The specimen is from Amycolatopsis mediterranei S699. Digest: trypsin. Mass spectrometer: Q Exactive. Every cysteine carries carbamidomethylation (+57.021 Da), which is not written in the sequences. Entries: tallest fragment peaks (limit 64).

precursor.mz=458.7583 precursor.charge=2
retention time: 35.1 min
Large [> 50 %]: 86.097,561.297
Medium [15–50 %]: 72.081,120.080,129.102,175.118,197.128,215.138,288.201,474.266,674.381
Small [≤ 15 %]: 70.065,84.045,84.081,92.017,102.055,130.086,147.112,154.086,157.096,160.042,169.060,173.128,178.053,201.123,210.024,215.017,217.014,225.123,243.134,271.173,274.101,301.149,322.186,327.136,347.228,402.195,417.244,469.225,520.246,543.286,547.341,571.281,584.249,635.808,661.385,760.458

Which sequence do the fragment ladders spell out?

For precursor m/z 458.7583 and charge 2+: neutral mass 915.502 Da.

The y-ion series, read from the C-terminus, with a start of 19.018 (water plus a proton):
y1 175.118: +156.100 = R
y2 288.201: +113.083 = L/I
y3 417.244: +129.043 = E
y4 474.266: +57.022 = G
y5 561.297: +87.031 = S
y6 674.381: +113.084 = L/I
Difference between MH+ and the last y ion: 242.13 = maybe E + L/I, or K + N; order not shown

These steps get as far as {242.13}LSGELR, leaving the gaps open. Mass does not tell L from I, so L stands for either.

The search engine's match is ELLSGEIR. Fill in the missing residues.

The gap of 242.13 is EL, calculated 242.127.
Whole peptide: calculated 915.503 Da, measured 915.502.

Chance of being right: 99%
Peak annotations: Imm-E-H2O 84.045 | Imm-L/I 86.097 | a1 102.055 | int(LS-CO) 173.128 | y1 175.118 | int(LS) 201.123 | a2 215.138 | b2-H2O 225.123 | b2 243.134 | y2-NH3 271.173 | int(SGE) 274.101 | y2 288.201 | y3 417.244 | y4 474.266 | y5-H2O 543.286 | y5 561.297 | y6 674.381